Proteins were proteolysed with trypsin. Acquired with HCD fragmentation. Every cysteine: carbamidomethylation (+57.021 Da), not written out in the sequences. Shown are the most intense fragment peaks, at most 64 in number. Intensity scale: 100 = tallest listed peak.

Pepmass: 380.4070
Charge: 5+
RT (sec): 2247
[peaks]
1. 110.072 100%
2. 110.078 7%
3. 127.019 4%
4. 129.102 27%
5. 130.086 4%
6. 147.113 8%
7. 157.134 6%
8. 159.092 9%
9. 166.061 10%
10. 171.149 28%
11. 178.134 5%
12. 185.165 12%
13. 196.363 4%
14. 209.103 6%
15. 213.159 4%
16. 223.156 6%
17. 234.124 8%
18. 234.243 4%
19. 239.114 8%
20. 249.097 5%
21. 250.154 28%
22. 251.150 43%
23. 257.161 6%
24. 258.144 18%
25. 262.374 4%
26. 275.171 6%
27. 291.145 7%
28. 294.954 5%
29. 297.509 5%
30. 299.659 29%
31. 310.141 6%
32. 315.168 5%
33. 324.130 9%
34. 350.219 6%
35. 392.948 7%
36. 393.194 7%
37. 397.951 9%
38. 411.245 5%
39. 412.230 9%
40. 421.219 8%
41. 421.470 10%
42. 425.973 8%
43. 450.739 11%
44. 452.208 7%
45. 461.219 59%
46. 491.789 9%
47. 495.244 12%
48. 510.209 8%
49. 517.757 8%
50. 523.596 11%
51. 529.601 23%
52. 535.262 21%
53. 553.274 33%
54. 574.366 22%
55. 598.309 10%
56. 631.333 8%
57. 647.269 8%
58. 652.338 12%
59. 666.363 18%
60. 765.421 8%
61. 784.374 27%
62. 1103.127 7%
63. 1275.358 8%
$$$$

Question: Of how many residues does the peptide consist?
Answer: A total of 16 residues.

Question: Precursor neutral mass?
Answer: 1896.999 Da, obtained as 5 × (m/z − 1.00728).

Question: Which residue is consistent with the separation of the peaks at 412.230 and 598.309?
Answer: For a gap of 186.079, the match is tryptophan (W), with residue mass 186.079.

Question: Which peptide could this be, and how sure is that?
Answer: VVIHTSNLIHADWHQK (confidence 0.99)

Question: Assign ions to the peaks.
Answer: immonium H (110.072), y1-H2O (129.102), y1-NH3 (130.086), y1 (147.113), immonium W (159.092), a2 (171.149), internal VI-CO (185.165), internal HA (209.103), internal VI (213.159), internal IH-CO (223.156), internal HT (239.114), internal IH (251.150), y2-H2O (257.161), y2-NH3 (258.144), y2 (275.171), y4-NH3^2 (291.145), y4^2 (299.659), internal SNL (315.168), internal HAD (324.130), internal VIH (350.219), y3 (412.230), y10^3 (421.219), y7^2 (461.219), internal HADW (510.209), y8^2 (517.757), y13^3 (529.601), y4 (598.309), y6 (784.374)

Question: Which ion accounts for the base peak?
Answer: m/z: 110.072 | Ion: immonium H | Description: the immonium ion of histidine

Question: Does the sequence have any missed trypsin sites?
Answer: None were missed.

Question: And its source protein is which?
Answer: Tyrosyl-DNA phosphodiesterase 1 (TDP1, Q9NUW8), residues 277 to 292.